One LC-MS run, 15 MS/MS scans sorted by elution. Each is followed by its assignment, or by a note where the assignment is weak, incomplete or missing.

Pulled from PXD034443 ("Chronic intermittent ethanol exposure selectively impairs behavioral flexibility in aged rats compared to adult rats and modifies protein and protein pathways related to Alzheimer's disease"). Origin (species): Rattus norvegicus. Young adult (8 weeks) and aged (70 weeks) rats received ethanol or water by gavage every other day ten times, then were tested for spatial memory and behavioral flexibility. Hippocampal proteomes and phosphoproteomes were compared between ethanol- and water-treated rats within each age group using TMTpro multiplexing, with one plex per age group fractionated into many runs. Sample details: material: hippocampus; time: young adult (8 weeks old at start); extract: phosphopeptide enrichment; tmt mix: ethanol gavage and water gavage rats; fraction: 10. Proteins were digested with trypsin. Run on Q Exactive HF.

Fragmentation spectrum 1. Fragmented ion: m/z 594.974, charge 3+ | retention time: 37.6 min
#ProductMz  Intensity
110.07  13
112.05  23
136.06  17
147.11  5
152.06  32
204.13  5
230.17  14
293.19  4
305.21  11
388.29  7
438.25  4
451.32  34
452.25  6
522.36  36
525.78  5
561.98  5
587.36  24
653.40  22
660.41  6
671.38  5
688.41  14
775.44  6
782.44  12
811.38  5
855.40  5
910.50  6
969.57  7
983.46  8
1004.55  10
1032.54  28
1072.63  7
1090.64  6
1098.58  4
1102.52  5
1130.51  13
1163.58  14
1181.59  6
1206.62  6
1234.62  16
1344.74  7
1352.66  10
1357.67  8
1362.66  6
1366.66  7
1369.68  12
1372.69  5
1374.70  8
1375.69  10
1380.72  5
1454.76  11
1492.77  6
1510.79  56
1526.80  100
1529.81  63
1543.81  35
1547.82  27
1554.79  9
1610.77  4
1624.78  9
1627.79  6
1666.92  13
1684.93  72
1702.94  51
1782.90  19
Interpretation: (tmtpro)-RGS(ph)TSQEMAK(tmtpro)
Estimated confidence: 0.85
Close rivals: (tmtpro)-RGSTS(ph)QEMAK(tmtpro) (0.10); (tmtpro)-RGST(ph)SQEMAK(tmtpro) (0.05)
The doubt is over which residue is modified.
Chemical formula: C58[13C]14H126N17[15N]4O26PS | Residues whose order the peaks leave open: R1-S3, T4-S5
Annotation, taking the likeliest candidate:
y2	522.36
y1	451.32
b7-H3PO4	1032.54
b3-H3PO4	587.36
y3	653.40
parent	1782.90
b9-H3PO4	1234.62
b4-H3PO4	688.41
b8-H3PO4	1163.58
b7	1130.51
y4	782.44
cleaved tag	305.21
b6-H2O	983.46
b6-H3PO4^2	452.25
b5-H3PO4	775.44
y5	910.50
b5-H2O	855.40
a7	1102.52
y7	1098.58

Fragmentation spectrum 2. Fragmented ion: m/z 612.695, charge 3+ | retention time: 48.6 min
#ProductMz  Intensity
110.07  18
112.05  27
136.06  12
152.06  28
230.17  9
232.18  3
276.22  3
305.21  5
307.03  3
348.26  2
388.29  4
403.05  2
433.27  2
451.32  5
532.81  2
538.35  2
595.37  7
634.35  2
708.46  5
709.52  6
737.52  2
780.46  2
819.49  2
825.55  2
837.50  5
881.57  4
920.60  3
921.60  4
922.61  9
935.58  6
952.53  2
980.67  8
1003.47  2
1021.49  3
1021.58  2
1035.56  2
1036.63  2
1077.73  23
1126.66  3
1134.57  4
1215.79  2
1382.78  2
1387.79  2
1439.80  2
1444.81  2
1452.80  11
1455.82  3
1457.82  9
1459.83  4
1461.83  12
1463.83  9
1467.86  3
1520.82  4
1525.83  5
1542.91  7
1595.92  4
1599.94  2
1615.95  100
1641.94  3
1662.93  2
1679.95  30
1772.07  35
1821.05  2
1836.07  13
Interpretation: (tmtpro)-K(tmtpro)M(ox)DELGSK(tmtpro)
Estimated confidence: 0.90
Chemical formula: C61[13C]21H141N13[15N]6O24S | Residues whose order the peaks leave open: none
Annotation:
parent	1836.07
y3	595.37
b3-CH4SO	935.58
a1	709.52
y5	837.50
cleaved tag	305.21
y1	451.32
y4	708.46
y7-CH4SO	1035.56
y6	952.53
b1	737.52
y2	538.35
y5-H2O	819.49

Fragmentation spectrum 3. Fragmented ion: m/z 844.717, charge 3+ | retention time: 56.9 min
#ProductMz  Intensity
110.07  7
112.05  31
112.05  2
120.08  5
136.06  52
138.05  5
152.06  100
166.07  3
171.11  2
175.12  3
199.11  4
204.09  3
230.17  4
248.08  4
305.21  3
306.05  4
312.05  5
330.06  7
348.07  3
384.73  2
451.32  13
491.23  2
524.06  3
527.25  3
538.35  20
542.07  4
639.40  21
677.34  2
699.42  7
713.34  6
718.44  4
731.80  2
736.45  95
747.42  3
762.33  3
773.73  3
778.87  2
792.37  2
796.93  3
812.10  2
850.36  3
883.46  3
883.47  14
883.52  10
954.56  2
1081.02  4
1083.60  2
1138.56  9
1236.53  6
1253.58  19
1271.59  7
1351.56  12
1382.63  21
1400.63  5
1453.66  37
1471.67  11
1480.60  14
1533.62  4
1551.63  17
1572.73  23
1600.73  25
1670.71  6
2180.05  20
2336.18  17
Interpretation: (tmtpro)-RTHS(ph)DAS(ph)DDEAFPTSK(tmtpro)
Estimated confidence: 0.98
Chemical formula: C88[13C]14H162N24[15N]4O42P2 | Organism: Rattus norvegicus | Residues whose order the peaks leave open: R1-H3, S4-D5, A6-D9
Annotation:
y4	736.45
y3	639.40
y2	538.35
b11-H3PO4	1551.63
b10-H3PO4	1480.60
b5-H3PO4	883.47
y1	451.32
b9-H3PO4	1351.56
y5	883.52
Imm-H	110.07
b3	699.42
b8-H3PO4	1236.53
Imm-F	120.08
y4-H2O	718.44
cleaved tag	305.21
y6	954.56
y7	1083.60
b5^2	491.23
b4-H3PO4^2	384.73

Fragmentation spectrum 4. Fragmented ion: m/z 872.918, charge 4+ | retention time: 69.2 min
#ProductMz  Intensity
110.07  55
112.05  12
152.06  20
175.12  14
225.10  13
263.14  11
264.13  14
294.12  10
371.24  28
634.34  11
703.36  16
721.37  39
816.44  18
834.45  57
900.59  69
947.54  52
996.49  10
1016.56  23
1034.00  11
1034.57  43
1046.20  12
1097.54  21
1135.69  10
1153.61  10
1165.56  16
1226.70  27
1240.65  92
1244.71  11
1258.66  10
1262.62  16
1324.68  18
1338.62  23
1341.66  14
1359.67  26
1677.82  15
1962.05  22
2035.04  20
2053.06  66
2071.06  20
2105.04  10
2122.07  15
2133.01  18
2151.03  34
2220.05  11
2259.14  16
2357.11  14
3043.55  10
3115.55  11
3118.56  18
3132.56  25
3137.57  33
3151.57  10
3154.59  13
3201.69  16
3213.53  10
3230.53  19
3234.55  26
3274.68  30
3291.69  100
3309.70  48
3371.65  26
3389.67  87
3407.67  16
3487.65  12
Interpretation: (tmtpro)-EEASLLSHS(ph)PGTSNQNQPC(cam)S(ph)PK(tmtpro)PVR
Estimated confidence: 0.80
Close rivals: (tmtpro)-EEASLLSHSPGTS(ph)NQNQPC(cam)S(ph)PK(tmtpro)PVR (0.05)
The doubt is over which residue is modified.
Organism: Rattus norvegicus
Annotation, taking the likeliest candidate:
b9-H3PO4	1240.65
y5	900.59
y16-H3PO4	2053.06
b5	834.45
Imm-H	110.07
b6	947.54
b7	1034.57
b4	721.37
y16	2151.03
y3	371.24
y8-H3PO4	1226.70
b7-H2O	1016.56
b9	1338.62
y8	1324.68
b5-H2O	816.44
y16-H2O	2133.01
b4-H2O	703.36
y1	175.12
y18-H3PO4	2357.11
internal-SH	225.10
y17-H3PO4	2220.05
b17-H3PO4^2	1034.00
b3	634.34
b8-H2O	1153.61

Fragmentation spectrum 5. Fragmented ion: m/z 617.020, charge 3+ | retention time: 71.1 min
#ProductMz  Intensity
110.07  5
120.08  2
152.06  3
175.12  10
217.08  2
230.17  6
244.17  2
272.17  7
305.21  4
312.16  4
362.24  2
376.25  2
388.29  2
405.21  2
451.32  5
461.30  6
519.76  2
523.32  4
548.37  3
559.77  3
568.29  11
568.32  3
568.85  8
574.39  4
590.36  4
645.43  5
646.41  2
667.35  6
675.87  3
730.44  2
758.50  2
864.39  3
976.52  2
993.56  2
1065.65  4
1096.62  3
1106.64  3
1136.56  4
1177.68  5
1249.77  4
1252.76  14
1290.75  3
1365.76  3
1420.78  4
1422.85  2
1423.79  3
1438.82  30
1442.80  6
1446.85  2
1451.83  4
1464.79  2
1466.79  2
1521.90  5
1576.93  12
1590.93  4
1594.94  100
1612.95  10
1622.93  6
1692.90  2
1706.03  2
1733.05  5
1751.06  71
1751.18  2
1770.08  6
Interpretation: (tmtpro)-GVIAISK(tmtpro)S(ph)TER
Estimated confidence: 0.55
Close rivals: (tmtpro)-GVIAIS(ph)K(tmtpro)STER (0.30)
The doubt is over which residue is modified.
Annotation, taking the likeliest candidate:
y1	175.12
b2	461.30
b4	645.43
y8-H3PO4	1177.68
b3	574.39
cleaved tag	305.21
y7-H3PO4	1106.64
y6-H3PO4	993.56
y3	405.21
b5	758.50
b1	362.24

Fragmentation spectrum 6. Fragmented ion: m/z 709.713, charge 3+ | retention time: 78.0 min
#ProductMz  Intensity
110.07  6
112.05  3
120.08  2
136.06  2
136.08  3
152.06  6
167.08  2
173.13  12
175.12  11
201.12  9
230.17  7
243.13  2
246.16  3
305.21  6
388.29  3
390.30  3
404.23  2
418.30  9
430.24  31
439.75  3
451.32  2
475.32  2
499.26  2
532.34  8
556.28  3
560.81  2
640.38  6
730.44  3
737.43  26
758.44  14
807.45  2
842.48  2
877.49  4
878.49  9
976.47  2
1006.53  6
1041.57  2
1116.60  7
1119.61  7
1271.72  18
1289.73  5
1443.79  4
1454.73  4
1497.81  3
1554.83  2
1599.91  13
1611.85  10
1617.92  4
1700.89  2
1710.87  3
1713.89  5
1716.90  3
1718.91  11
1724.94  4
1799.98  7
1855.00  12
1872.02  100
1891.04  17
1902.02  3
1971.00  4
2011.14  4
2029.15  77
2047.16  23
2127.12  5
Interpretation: (tmtpro)-LGGPEPWK(tmtpro)GS(ph)PSAR
Estimated confidence: 0.98
Chemical formula: C80[13C]14H150N21[15N]4O28P | Organism: Rattus norvegicus | Residues whose order the peaks leave open: P4-E5, P6-W7, G9-S10, P11-S12
Annotation:
y4	430.24
b8^2	737.43
y9-H3PO4	1271.72
b5	758.44
b10-H3PO4	1599.91
y1	175.12
y13-H3PO4	1611.85
b1	418.30
b3	532.34
cleaved tag	305.21
parent	2127.12
y6-H3PO4	556.28
y11-H3PO4	1497.81
y2	246.16
a5	730.44
a1	390.30
y12-H3PO4	1554.83
b2	475.32
b7	1041.57
y5-H3PO4	499.26

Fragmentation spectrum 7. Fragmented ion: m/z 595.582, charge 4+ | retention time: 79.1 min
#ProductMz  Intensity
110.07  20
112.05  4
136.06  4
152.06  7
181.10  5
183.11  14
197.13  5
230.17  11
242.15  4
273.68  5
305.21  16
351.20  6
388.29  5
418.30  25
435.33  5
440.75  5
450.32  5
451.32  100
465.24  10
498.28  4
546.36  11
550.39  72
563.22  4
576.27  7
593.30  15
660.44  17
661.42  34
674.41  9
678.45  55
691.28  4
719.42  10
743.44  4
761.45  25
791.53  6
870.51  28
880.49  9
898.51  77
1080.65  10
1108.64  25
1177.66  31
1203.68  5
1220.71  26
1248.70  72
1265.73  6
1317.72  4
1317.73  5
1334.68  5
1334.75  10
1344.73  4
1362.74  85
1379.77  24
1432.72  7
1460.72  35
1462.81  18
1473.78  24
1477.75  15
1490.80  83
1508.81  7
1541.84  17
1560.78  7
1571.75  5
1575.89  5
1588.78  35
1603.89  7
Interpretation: (tmtpro)-LQQSHPLS(ph)ANQIQVK(tmtpro)
Estimated confidence: 0.99
Chemical formula: C89[13C]14H174N25[15N]4O32P | Residues whose order the peaks leave open: S8-N10
Annotation:
y1	451.32
b10-H3PO4	1362.74
b11-H3PO4	1490.80
b5	898.51
b9-H3PO4	1248.70
y2	550.39
y3	678.45
b10	1460.72
b11	1588.78
y3-NH3	661.42
b8-H3PO4	1177.66
a5	870.51
b7	1108.64
b1	418.30
b4	761.45
Imm-H	110.07
y3-H2O	660.44
cleaved tag	305.21
b2	546.36
a7	1080.65
b5-H2O	880.49
b3	674.41
a11	1560.78
b12-H3PO4	1603.89
a10	1432.72
y4	791.53
b5-H2O^2	440.75
b11-NH3	1571.75
internal-QI	242.15
b6^2	498.28
internal-PLS(ph)ANQ	691.28
internal-PLS(ph)AN	563.22
b4-H2O	743.44

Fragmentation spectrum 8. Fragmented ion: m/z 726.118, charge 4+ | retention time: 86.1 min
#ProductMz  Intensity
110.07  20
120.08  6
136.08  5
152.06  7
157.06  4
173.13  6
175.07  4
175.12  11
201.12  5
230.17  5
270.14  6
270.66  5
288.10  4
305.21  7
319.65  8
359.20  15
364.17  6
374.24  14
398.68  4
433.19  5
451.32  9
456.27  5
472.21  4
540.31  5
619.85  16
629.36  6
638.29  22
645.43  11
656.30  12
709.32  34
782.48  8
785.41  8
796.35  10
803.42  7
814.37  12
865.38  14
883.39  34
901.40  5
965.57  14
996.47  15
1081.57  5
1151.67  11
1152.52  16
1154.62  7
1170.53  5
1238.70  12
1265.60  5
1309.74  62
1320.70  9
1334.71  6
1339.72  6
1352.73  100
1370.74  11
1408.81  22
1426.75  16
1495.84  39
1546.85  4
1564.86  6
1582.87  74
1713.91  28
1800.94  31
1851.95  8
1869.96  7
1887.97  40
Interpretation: (tmtpro)-S(ph)PSASSLSSMSSVASSVSSK(tmtpro)PSR
Estimated confidence: 0.99
Chemical formula: C104[13C]14H204N29[15N]4O46PS | Residues whose order the peaks leave open: P2-S3, A4-S5, S16-V17, S18-K20, P21-S22
Annotation:
y13	1582.87
y10	1309.74
y16	1887.97
y12	1495.84
b6-H2O	883.39
b4-H2O	709.32
y15	1800.94
y14	1713.91
y11	1408.81
b3-H2O	638.29
y9^2	619.85
y3	359.20
b7-H2O	996.47
y6	965.57
b3	656.30
y9	1238.70
b5	814.37
y1	175.12
y8	1151.67
b5-H2O	796.35
cleaved tag	305.21
y16-H2O	1869.96
b6-H3PO4	803.42
internal-SL-CO	173.13
y13-H2O	1564.86
b4-H3PO4	629.36
internal-SL	201.12
b6	901.40
b9-H2O	1170.53
internal-SS	175.07
b1	472.21
internal-SS-H2O	157.06
Probably mixed in: (tmtpro)-QLVHELDEAEYQEIR (3+, m/z 726.05): b3 645.43, b4 782.48, y9 1152.52, y10 1265.60, b9 1339.72

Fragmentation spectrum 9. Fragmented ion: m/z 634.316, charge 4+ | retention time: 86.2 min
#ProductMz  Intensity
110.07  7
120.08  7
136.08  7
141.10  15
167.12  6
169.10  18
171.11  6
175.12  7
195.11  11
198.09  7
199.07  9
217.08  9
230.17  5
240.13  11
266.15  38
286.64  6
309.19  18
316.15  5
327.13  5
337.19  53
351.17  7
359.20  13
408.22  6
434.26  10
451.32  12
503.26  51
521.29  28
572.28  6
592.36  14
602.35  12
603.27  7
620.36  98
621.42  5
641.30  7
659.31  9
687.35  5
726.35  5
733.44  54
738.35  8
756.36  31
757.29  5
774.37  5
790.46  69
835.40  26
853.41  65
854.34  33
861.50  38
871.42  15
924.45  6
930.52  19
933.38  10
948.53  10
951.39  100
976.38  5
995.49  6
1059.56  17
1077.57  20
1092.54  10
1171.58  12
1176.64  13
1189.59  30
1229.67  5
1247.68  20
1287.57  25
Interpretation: (tmtpro)-ESVIGASEVAPPAAPPSS(ph)PGSSR
Estimated confidence: 0.98
Chemical formula: C99[13C]7H174N27[15N]2O40P | Organism: Rattus norvegicus | Residues whose order the peaks leave open: P11-A14, S17-S18, P19-S22
Annotation:
y9	951.39
b3	620.36
b5	790.46
y9-H3PO4	853.41
b4	733.44
internal-APPA	337.19
y5	503.26
b6	861.50
internal-APP	266.15
y8	854.34
y8-H3PO4	756.36
y13-H3PO4	1189.59
b2	521.29
y13	1287.57
b10	1247.68
b8	1077.57
b7-H2O	930.52
internal-AP	169.10
b8-H2O	1059.56
internal-AP-CO	141.10
a3	592.36
b9	1176.64
b3-H2O	602.35
internal-PAA	240.13
internal-PP	195.11
b1	434.26
y9-H2O	933.38
y12-H3PO4	1092.54
b7	948.53
internal-SE	217.08
y7-H3PO4	659.31
internal-SE-H2O	199.07
y1	175.12
y11-H3PO4	995.49
internal-PP-CO	167.12
y6-H3PO4^2	286.64
y6-H3PO4	572.28
y10-H3PO4	924.45
internal-IG	171.11
y7	757.29
internal-SEV	316.15
b10-H2O	1229.67

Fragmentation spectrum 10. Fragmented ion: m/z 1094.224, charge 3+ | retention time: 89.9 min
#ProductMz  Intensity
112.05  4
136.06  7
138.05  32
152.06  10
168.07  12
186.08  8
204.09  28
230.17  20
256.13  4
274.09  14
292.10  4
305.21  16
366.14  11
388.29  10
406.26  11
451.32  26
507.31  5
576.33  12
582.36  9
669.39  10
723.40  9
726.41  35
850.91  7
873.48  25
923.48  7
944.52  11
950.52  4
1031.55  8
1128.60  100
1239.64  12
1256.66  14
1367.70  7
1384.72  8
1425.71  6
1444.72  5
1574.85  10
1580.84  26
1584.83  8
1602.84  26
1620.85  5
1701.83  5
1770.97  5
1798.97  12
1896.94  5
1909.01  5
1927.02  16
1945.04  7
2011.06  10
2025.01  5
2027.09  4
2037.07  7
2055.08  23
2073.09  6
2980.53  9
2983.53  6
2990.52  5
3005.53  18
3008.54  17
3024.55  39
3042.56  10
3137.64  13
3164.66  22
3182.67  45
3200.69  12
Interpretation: (tmtpro)-TTS(ph)FAESC(cam)K(tmtpro)PVQQPSAFGSMK(tmtpro)
Estimated confidence: 0.95
Chemical formula: C122[13C]21H230N29[15N]6O45PS2 | Organism: Rattus norvegicus | Residues whose order the peaks leave open: S3-K9, P10-V11
Annotation:
y8	1128.60
y4	726.41
y12	1580.84
b9-H3PO4	1602.84
y1	451.32
y5	873.48
b13-H3PO4	2055.08
cleaved tag	305.21
b12-H3PO4	1927.02
y9	1256.66
b11-H3PO4	1798.97
b3-H3PO4	576.33
y9-NH3	1239.64
b1	406.26
y6	944.52
y3	669.39
b4-H3PO4	723.40
y2	582.36
y10	1384.72
y7	1031.55
b9^2	850.91
b6-H3PO4	923.48
y10-NH3	1367.70
b12	2025.01
b2	507.31
b11	1896.94

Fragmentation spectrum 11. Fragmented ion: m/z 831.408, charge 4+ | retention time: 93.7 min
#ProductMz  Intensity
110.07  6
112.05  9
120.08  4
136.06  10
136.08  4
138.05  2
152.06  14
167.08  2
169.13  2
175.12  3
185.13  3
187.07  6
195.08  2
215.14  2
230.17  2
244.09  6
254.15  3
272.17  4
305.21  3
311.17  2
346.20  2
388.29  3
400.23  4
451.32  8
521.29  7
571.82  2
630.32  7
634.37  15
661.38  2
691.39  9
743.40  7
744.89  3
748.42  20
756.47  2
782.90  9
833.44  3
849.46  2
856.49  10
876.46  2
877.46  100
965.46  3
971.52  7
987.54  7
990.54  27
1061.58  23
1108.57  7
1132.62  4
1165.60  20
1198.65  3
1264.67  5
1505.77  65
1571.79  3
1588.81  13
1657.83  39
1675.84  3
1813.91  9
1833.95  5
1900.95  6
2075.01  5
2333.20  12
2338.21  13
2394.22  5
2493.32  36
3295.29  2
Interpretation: (tmtpro)-SEIGGELAASSSGVST(ph)PGSVGHDIITEQPR
Estimated confidence: 0.80
Close rivals: (tmtpro)-SEIGGELAASSSGVS(ph)TPGSVGHDIITEQPR (0.10)
The doubt is over which residue is modified.
Organism: Rattus norvegicus
Annotation, taking the likeliest candidate:
b6	877.46
y14	1505.77
b7	990.54
b8	1061.58
y10	1165.60
b5	748.42
b3	634.37
y15-H3PO4	1588.81
y7	856.49
b4	691.39
y5	630.32
y6	743.40
y9	1108.57
b2	521.29
y8	971.52
internal-GGE	244.09
Imm-H	110.07
internal-GE	187.07
y11	1264.67
y2	272.17
y3	400.23
b9	1132.62
y16-H3PO4	1675.84
y1	175.12
y18^2	965.46
cleaved tag	305.21
internal-LA	185.13
a6	849.46
internal-IT	215.14

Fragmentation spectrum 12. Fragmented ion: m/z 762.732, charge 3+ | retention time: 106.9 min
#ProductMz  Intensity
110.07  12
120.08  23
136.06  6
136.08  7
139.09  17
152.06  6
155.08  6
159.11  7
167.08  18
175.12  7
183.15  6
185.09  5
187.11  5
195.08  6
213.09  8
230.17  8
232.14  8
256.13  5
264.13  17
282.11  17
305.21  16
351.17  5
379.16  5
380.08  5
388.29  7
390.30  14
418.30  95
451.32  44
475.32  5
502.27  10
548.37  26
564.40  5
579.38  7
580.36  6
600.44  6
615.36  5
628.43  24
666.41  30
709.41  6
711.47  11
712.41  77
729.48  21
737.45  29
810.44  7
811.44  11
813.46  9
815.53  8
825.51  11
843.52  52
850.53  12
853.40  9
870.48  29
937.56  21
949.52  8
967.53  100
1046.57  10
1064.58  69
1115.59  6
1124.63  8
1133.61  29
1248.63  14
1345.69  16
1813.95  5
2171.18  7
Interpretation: (tmtpro)-LPLTNPDS(ph)PPGTPLGNVGR
Estimated confidence: 0.99
Chemical formula: C91[13C]7H162N25[15N]2O33P | Organism: Rattus norvegicus | Residues whose order the peaks leave open: P2-L3, P6-S8, G15-V17
Annotation:
y10	967.53
b1	418.30
y7	712.41
y11	1064.58
b5	843.52
y12-H3PO4	1133.61
y9	870.48
b3	628.43
b4	729.48
cleaved tag	305.21
y14-H3PO4	1345.69
y13-H3PO4	1248.63
a1	390.30
b4-H2O	711.47
b5-H2O	825.51
y11-H2O	1046.57
y5	502.27
y8	813.46
y2	232.14
y10-H2O	949.52
b8-H3PO4	1124.63
internal-PD	213.09
a5	815.53
y1	175.12
a3	600.44
internal-PG	155.08
internal-PGT	256.13
internal-PDS(ph)	380.08
y6	615.36
internal-PD-CO	185.09

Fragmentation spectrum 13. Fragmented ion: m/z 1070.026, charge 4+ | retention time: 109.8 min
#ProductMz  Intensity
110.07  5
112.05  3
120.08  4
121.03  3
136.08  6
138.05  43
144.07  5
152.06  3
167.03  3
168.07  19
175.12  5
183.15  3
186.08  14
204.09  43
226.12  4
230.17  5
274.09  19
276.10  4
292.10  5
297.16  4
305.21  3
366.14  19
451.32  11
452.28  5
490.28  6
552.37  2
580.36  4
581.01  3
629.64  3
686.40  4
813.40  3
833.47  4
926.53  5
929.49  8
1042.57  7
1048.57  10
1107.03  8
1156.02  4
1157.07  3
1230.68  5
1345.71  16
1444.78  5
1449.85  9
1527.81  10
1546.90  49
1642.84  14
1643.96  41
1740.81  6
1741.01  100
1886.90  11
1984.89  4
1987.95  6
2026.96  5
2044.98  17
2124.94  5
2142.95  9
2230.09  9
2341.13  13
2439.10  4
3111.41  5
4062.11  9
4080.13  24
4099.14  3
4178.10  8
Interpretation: (tmtpro)-FPVREDLS(ph)DVT(ph)DEDTGPAQPPPPSK(tmtpro)FPVPAFR
Estimated confidence: 0.98
Chemical formula: C175[13C]14H290N42[15N]4O62P2 | Organism: Rattus norvegicus | Residues whose order the peaks leave open: P2-D6, L7-Q19, P23-K25, P27-V28, P29-F31
Annotation:
y13	1741.01
y11	1546.90
y12	1643.96
b9-H3PO4	1345.71
b6	1048.57
b16-H3PO4	2142.95
y10	1449.85
y4	490.28
b12-H3PO4	1740.81
y1	175.12
b10-H3PO4	1444.78
b1	452.28
b8-H3PO4	1230.68
y14-NH3^2	926.53
b14-H3PO4	1984.89
Imm-F	120.08
b19-H3PO4	2439.10
y7	833.47
internal-QP	226.12
y6	686.40
b18-H3PO4^2	1156.02
internal-PAQ	297.16
cleaved tag	305.21
y13^3	581.01
b11-H3PO4^2	813.40

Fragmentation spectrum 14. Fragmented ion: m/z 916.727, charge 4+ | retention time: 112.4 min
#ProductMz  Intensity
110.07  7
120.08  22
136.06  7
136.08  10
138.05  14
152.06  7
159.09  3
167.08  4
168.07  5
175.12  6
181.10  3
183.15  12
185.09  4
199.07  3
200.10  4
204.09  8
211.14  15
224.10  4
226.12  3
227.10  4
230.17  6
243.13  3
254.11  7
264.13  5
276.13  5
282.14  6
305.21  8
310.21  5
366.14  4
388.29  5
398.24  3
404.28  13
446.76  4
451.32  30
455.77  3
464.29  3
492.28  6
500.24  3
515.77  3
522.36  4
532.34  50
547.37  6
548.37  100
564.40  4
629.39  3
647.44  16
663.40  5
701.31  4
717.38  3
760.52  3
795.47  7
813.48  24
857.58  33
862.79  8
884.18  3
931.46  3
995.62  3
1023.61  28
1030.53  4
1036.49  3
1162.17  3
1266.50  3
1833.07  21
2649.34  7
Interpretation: (tmtpro)-VQPPSPLPSSIDSNSS(ph)PEEAQFQPIVPK(tmtpro)
Estimated confidence: 0.45
Close rivals: (tmtpro)-VQPPSPLPS(ph)SIDSNSSPEEAQFQPIVPK(tmtpro) (0.10); (tmtpro)-VQPPSPLPSS(ph)IDSNSSPEEAQFQPIVPK(tmtpro) (0.10); (tmtpro)-VQPPSPLPSSIDSNS(ph)SPEEAQFQPIVPK(tmtpro) (0.10)
The doubt is over which residue is modified.
Annotation, taking the likeliest candidate:
y2	548.37
b2	532.34
y5	857.58
y1	451.32
b7	1023.61
b5	813.48
Imm-F	120.08
y3	647.44
internal-PL	211.14
b1	404.28
internal-PL-CO	183.15
cleaved tag	305.21
b5-H2O	795.47
internal-PPS	282.14
internal-PPSPL	492.28
internal-QF	276.13
internal-PPS-H2O	264.13
internal-PIV	310.21
internal-PE	227.10
internal-PS-H2O	167.08
internal-PS	185.09
internal-AQ	200.10
internal-QP	226.12
a7	995.62
internal-PSSID	500.24
y4	760.52
b3	629.39

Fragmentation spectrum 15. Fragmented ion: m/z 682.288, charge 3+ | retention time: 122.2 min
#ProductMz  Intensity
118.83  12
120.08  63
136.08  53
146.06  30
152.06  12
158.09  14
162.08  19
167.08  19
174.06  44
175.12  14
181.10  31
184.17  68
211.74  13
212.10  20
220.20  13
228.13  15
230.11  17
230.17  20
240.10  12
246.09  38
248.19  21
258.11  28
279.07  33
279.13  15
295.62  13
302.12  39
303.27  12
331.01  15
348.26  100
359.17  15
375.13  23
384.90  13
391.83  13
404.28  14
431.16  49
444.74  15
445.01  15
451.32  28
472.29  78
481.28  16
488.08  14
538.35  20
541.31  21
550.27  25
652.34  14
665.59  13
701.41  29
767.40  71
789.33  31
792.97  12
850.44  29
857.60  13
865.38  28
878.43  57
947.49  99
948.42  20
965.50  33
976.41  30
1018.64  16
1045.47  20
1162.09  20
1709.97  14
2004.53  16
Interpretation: (ac)-MQEMNLLPT(ph)PES(ph)PVTR
Estimated confidence: 0.99
Chemical formula: C80H135N21O33P2S2 | Organism: Rattus norvegicus | Residues whose order the peaks leave open: M4-L6, L7-T9, P10-S12, P13-T15
Annotation:
y4	472.29
y7-H3PO4	767.40
b3	431.16
b1	174.06
b2	302.12
b6	789.33
a1	146.06
y7	865.38
internal-EMN	375.13
y5-H3PO4	541.31
y9-H3PO4	1045.47
y8-H3PO4	948.42
internal-MNL	359.17
y4-NH3^2	228.13
y1	175.12
y1-NH3	158.09